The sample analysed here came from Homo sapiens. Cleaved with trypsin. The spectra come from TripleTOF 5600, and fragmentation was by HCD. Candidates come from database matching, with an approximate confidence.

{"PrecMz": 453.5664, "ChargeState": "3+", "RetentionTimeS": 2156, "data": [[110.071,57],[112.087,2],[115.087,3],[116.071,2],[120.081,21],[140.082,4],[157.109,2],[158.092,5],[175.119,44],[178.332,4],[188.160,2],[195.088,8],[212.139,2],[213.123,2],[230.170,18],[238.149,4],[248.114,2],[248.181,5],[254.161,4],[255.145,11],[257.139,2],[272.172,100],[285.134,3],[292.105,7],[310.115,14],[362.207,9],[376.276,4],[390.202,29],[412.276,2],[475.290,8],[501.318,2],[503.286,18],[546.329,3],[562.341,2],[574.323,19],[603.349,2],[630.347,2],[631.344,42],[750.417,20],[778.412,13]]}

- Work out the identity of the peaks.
  175.119,y1
272.172,y2
390.202,b1
503.286,b2
574.323,b3
631.344,b4
778.412,b5
157.109,y1-H2O
158.092,y1-NH3
254.161,y2-H2O
255.145,y2-NH3
362.207,a1
475.290,a2
546.329,a3
603.349,a4
750.417,a5
195.088,internal-HG
257.139,internal-FH-CO
285.134,internal-FH
310.115,internal-HGD
110.071,H immonium
112.087,R-NH3 immonium
120.081,F immonium
230.170,tag ion

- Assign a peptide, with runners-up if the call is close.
  [TMT6plex]-C[Carbamidomethyl]IAGFHGDPR, 0.99

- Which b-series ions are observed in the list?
  b1, b2, b3, b4 and b5.

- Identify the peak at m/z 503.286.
  Peak at m/z 503.286, assigned b2: the first 2 residues (CI), charge 1+.

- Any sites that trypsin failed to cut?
  No missed sites.

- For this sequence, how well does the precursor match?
  The calculated m/z equals 453.5661; accordingly, the error equals +0.7 ppm.